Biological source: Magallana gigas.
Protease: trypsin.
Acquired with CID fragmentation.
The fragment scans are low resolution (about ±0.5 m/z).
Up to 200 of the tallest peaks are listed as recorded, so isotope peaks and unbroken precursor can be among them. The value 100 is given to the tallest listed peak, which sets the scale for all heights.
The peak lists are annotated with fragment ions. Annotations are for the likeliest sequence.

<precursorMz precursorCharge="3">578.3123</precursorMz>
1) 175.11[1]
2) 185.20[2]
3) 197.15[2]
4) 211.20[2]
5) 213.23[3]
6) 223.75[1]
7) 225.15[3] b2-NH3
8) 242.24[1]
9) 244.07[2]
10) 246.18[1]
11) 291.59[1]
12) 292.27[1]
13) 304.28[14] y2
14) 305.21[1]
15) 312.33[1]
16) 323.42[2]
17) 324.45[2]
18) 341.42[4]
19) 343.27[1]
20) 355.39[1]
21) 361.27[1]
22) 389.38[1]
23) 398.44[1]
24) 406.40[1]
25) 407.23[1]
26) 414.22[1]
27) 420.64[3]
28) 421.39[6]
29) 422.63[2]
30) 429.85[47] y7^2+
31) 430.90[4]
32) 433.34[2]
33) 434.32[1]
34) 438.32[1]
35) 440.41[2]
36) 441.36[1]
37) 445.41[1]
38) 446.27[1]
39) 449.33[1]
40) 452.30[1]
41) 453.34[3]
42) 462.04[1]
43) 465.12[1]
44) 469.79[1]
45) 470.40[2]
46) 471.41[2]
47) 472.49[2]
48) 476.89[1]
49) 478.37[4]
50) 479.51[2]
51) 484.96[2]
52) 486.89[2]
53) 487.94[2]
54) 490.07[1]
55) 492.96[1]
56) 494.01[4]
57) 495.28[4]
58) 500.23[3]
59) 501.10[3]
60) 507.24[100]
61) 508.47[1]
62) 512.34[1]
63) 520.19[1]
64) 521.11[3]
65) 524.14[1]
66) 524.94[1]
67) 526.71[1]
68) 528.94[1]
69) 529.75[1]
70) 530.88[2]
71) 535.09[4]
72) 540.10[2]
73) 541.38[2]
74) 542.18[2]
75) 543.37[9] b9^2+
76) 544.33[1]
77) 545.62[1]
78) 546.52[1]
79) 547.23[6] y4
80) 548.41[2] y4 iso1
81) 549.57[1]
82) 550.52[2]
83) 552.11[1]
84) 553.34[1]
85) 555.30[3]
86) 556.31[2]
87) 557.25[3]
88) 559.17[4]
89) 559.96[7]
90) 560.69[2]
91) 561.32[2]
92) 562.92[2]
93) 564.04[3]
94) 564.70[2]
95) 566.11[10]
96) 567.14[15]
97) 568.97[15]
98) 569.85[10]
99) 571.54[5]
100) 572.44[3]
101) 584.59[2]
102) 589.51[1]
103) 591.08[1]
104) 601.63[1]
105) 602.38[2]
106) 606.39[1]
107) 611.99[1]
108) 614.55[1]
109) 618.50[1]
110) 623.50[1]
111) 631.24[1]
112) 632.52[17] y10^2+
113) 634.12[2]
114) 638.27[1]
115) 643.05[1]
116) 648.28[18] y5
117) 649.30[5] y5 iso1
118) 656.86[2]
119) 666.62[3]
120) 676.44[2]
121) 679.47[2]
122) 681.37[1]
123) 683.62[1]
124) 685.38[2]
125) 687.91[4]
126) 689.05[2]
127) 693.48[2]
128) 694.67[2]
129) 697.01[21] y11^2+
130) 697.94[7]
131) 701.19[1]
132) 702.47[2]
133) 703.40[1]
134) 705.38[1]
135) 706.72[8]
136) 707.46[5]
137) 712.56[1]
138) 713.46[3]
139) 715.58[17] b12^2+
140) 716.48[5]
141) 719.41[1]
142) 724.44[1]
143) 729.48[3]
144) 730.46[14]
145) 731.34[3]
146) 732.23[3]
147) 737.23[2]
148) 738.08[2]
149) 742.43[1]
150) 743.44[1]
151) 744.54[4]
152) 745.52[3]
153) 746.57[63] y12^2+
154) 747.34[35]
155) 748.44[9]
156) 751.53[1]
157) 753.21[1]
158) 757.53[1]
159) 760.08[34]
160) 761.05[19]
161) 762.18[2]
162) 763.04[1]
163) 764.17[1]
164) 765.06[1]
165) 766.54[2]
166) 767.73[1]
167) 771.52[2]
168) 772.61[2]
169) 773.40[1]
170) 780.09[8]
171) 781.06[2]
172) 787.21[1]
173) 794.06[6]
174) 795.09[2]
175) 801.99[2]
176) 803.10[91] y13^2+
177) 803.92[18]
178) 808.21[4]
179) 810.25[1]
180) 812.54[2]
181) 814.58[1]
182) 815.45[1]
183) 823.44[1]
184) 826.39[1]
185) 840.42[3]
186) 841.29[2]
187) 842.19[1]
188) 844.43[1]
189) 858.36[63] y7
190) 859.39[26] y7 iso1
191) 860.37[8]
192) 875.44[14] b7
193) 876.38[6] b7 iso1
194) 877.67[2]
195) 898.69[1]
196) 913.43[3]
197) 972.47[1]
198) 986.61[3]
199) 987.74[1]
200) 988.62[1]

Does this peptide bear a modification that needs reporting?
The answer is no.

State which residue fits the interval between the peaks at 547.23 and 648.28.
That is a gap of 101.05, so it matches threonine (T) (residue mass 101.05).

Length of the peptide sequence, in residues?
It contains 14 residues.

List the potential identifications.
KLVENYKPLTNEER (confidence 0.99)

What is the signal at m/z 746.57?
m/z 746.57 is labelled y12^2+, which refers to the last 12 residues (VENYKPLTNEER), charge 2+.

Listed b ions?
b7, b9 and b12.